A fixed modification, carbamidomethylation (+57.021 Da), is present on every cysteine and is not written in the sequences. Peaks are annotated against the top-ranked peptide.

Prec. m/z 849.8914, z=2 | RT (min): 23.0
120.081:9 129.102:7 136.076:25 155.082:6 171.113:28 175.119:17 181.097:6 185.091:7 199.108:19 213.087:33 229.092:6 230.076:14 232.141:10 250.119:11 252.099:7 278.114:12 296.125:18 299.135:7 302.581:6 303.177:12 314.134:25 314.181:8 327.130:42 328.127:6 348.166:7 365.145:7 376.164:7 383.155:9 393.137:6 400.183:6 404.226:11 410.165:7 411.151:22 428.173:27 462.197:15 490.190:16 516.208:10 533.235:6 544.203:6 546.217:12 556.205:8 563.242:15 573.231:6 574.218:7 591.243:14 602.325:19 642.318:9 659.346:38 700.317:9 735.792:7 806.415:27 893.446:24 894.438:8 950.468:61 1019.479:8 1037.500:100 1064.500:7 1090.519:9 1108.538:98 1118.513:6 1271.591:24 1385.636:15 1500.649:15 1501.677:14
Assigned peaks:
- y1, 175.12
- y2, 232.14
- y3, 303.18
- y4, 404.23
- y6, 602.33
- y7, 659.35
- y8, 806.42
- y9, 893.45
- y10, 950.47
- y11, 1037.50
- y12, 1108.54
- y13, 1271.59
- y14, 1385.64
- b2, 199.11
- b3, 314.13
- b4, 428.17
- b5, 591.24
- y7-NH3, 642.32
- y12-H2O, 1090.52
- b2-H2O, 181.10
- b3-H2O, 296.13
- b4-H2O, 410.17
- b4-NH3, 411.15
- b5-H2O, 573.23
- b5-NH3, 574.22
- a2, 171.11
- a4, 400.18
- a5, 563.24
- internal GP, 155.08
- internal PD-CO, 185.09
- internal PD, 213.09
- internal DN, 230.08
- internal NY-CO, 250.12
- internal NY, 278.11
- internal PDN, 327.13
- internal DNY, 393.14
- internal PDNY, 490.19
- imm. F, 120.08
- imm. Y, 136.08
Assignment: TPDNYASGSFGPTTAGR [0.99]
PTMs: none | Elemental formula: C72H107N21O27 | Theoretical neutral mass: 1697.7645 Da | Cleavages seen: 14 of 16 | Order not fixed by the main ion series: T1-P2, P12-T13

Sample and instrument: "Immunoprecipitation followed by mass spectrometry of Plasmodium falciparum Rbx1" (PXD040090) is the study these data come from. The biological material was derived from Plasmodium falciparum 3D7. Interaction partners of the Plasmodium falciparum RING-box protein Rbx1 were identified by Myc-Trap immunoprecipitation from parasites episomally expressing myc-tagged PfRbx1. Wild type D10 parasites processed the same way served as the control, with three experiments each. The sample: genotype: episomal PfRbx1-myc expression; treatment: Myc-Trap immunoprecipitation; extract: anti-Myc immunoprecipitate eluate. Proteolysis: trypsin. Note that the data were acquired on Q Exactive HF with HCD fragmentation.